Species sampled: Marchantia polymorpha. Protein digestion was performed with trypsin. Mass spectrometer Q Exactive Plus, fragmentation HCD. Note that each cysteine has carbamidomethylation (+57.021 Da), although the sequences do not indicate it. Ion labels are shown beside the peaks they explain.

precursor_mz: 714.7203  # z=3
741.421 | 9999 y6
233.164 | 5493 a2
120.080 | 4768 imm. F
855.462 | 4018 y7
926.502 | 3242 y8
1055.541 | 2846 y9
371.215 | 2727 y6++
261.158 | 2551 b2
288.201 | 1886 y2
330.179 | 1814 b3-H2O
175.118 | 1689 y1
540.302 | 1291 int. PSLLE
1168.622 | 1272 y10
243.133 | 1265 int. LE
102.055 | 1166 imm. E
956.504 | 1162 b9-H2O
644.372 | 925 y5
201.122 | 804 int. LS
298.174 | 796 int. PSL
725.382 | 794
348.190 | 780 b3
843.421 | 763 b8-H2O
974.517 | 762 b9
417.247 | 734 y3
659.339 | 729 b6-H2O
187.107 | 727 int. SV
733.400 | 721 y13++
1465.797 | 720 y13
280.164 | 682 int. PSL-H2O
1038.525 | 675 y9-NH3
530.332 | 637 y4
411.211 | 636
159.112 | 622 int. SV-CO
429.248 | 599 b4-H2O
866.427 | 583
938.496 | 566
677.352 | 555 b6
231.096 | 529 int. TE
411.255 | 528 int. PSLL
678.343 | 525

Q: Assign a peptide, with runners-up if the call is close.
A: FLSVTEPSLLEANPNLEIR (0.99)

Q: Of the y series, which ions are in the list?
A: y1, y2, y3, y4, y5, y6, y7, y8, y9, y10 and y13.

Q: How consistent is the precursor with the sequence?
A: Compared with the calculated m/z (714.7196), the error amounts to +1.0 ppm.